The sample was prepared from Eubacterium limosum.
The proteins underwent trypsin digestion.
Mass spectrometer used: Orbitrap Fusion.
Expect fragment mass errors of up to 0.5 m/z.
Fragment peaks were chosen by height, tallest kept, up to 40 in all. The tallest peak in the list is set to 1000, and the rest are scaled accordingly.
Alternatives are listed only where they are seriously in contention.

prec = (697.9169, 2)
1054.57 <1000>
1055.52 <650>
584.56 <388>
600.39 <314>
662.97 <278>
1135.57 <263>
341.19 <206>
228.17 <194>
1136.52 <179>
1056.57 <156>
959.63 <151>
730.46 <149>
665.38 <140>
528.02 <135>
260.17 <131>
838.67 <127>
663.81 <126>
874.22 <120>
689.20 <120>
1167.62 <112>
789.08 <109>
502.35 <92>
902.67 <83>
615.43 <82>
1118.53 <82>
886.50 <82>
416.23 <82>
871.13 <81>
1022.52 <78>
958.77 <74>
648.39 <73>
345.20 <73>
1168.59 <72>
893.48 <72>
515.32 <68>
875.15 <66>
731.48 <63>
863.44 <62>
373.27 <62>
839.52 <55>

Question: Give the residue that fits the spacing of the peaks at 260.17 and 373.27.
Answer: The gap is 113.10, which matches leucine or isoleucine (L/I), residue mass 113.08.

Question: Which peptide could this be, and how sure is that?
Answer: LNLPAGVDIEIKL
Certainty: 99%
Alternative assignments: none found

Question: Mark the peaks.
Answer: 228.17 [b(2)] | 260.17 [y(2)] | 341.19 [b(3)] | 373.27 [y(3)] | 502.35 [y(4)] | 528.02 [y(10) 2+] | 584.56 [y(11) 2+] | 615.43 [y(5)] | 648.39 [b(7)-NH3] | 665.38 [b(7)] | 689.20 [precursor-H2O 2+] | 730.46 [y(6)] | 731.48 [y(6) isotope] | 886.50 [y(8)] | 893.48 [b(9)] | 1022.52 [b(10)] | 1054.57 [y(10)] | 1055.52 [y(10) isotope] | 1118.53 [b(11)-NH3] | 1135.57 [b(11)] | 1136.52 [b(11) isotope] | 1167.62 [y(11)] | 1168.59 [y(11) isotope]

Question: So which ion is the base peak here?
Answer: At m/z 1054.57: y(10), corresponding to the last 10 residues (PAGVDIEIKL), charge 1+.